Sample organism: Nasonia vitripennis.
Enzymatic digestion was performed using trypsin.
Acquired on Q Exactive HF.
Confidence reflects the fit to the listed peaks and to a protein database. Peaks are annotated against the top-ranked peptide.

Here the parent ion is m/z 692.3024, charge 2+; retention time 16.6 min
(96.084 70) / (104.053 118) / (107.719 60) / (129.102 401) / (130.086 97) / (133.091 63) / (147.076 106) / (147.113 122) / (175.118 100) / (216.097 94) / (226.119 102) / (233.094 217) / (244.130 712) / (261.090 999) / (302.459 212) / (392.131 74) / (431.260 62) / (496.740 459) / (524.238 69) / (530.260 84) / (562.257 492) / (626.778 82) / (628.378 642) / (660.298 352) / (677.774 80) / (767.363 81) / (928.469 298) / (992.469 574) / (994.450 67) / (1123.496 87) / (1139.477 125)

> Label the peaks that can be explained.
{"261.090": "b2+", "244.130": "internal KD", "992.469": "y8+", "562.257": "y9++", "496.740": "y8++", "129.102": "y1-H2O+", "660.298": "parent-CH4SO++", "928.469": "y8-CH4SO+", "233.094": "a2+", "147.113": "y1+", "104.053": "M immonium", "226.119": "internal PQ", "130.086": "y1-NH3+", "530.260": "y9-CH4SO++", "626.778": "y10++", "767.363": "y6+", "392.131": "b3+", "524.238": "y4+"}

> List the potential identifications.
{"MEMPQKDEM(+15.99)TK": "99%"}

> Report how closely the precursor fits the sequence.
That is an error of +1.6 ppm, since the calculated m/z is 692.3013.